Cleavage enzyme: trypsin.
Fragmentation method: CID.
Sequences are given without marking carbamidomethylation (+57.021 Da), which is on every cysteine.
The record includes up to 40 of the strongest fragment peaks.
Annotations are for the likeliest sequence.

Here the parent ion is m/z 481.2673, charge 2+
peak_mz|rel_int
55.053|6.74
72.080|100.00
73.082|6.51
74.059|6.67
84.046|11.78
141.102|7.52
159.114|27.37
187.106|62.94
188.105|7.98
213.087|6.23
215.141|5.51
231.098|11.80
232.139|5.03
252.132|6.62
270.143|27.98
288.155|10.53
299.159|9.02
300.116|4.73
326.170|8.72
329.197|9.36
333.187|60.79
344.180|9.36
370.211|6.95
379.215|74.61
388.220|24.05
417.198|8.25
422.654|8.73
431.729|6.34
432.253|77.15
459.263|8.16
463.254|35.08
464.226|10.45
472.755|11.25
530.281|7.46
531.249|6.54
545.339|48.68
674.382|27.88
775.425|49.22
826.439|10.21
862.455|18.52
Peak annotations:
y2	232.139
y3	333.187
y4	432.253
y5	545.339
y6	674.382
y7	775.425
y7^2	388.220
y8	862.455
y8^2	431.729
b2	187.106
b3	288.155
b4	417.198
b5	530.281
y7-H2O^2	379.215
b3-H2O	270.143
a2	159.114
prec-NH3^2	472.755
internal TE-H2O	213.087
internal TE	231.098
internal TEL-H2O	326.170
internal TEL	344.180
imm(V)	72.080
imm(T)	74.059
imm(V) 13C	73.082
Leading candidate: VSTELVTGR
Certainty: high
Calculated mass: 960.5240 Da
Bond coverage: 7 of 8
Neutral mass: 960.520 Da
Order taken from the database: G8-R9